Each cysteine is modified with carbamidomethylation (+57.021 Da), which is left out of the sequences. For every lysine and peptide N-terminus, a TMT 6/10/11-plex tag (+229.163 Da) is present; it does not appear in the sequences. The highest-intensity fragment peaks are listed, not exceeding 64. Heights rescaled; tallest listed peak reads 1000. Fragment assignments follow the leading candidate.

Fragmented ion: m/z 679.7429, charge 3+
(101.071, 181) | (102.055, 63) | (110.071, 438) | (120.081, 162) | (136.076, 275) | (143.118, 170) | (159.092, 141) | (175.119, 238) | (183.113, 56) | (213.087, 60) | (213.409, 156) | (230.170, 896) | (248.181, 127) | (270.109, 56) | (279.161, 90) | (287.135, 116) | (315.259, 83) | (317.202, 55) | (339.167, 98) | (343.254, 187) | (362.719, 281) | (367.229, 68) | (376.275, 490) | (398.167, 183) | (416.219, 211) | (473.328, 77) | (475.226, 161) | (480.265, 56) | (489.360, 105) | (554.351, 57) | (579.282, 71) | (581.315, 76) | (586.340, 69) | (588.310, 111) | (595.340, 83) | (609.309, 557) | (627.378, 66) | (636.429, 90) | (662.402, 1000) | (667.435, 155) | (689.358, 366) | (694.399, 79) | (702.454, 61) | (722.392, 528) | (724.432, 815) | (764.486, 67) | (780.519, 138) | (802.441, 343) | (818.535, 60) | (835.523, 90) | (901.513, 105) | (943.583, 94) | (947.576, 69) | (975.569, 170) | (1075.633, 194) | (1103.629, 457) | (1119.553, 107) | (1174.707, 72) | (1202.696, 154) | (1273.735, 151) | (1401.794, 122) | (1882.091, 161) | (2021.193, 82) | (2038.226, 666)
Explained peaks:
m/z 376.275: y1 +K
m/z 489.360: y2 +L
m/z 636.429: y3 +F
m/z 764.486: y4 +Q
m/z 835.523: y5 +A
m/z 975.569: b4
m/z 1103.629: b5 +Q
m/z 1202.696: b6 +V
m/z 1273.735: b7 +A
m/z 1401.794: b8 +Q
m/z 818.535: a3
m/z 947.576: a4
m/z 1075.633: a5
m/z 1174.707: a6
m/z 101.071: imm(Q)
m/z 102.055: imm(E)
m/z 120.081: imm(F)
m/z 230.170: cleaved tag
Assignment: KQMEQVAQFLK (confidence 98%)
Precursor error: +0.4 ppm
Backbone bonds with an ion: 7 of 10
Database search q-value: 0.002
Organism: Homo sapiens
Neutral mass: 2036.207 Da
Specificity: one end was not made by the enzyme
Residues whose order the peaks leave open: K1-E4

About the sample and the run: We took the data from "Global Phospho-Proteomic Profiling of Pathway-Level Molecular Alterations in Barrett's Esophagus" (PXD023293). Source species: Homo sapiens. The sample: material: esophageal biopsy; multiplexed: Barrett's esophagus, paired adjacent normal and non-Barrett's control biopsies. The enzyme used for digestion was trypsin. Analysis was carried out on Q Exactive HF-X. Multiply charged fragments may be listed at their singly charged m/z, since the data were charge-deconvoluted.